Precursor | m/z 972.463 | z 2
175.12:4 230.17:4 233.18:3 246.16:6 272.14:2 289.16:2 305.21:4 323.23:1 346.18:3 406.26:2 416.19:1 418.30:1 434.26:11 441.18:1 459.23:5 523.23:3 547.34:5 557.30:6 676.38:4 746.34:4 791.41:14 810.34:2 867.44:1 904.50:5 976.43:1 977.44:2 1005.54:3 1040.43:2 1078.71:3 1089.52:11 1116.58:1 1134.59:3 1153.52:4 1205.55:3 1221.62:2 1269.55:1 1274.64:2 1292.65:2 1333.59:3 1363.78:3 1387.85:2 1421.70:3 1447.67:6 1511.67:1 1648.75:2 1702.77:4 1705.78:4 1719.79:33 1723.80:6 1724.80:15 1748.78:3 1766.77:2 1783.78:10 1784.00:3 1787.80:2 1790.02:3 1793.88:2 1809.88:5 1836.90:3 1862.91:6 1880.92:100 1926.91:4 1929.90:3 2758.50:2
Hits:
- (tmtpro)-ELEDITESAESM(ox)NR (near certain)
Chemical formula: C72[13C]7H131N19[15N]2O33S
Calculated monoisotopic mass: 1942.9114 Da
Intensity explained: 28%
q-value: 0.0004
Residues the ladder does not order: S11-M12
Assigned peaks: y(1) = 175.12; y(2)-NH3 = 272.14; y(2) = 289.16; cleaved tag = 305.21; a(1) = 406.26; b(1) = 434.26; y(4)-CH4SO = 459.23; y(4) = 523.23; b(2) = 547.34; b(3) = 676.38; y(7)-CH4SO = 746.34; b(4) = 791.41; y(7) = 810.34; b(5) = 904.50; y(9)-CH4SO = 976.43; b(6) = 1005.54; y(9) = 1040.43; y(10)-CH4SO = 1089.52; b(7)-H2O = 1116.58; b(7) = 1134.59; y(10) = 1153.52; b(8) = 1221.62; b(9)-H2O = 1274.64; b(9) = 1292.65; y(12)-CH4SO = 1333.59; b(10) = 1421.70

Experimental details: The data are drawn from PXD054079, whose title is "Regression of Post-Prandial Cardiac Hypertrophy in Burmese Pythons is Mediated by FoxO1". Derived from Python bivittatus. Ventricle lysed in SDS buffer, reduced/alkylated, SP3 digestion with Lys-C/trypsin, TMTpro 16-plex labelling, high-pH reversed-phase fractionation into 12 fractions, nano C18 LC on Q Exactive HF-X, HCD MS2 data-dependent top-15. The sample: material: heart ventricle tissue; mixed: pooled feeding timepoints (TMT multiplex). The digesting enzyme was trypsin. MS used: Q Exactive HF-X. Processing: isotope clusters collapsed and converted to charge 1; other peaks left as measured.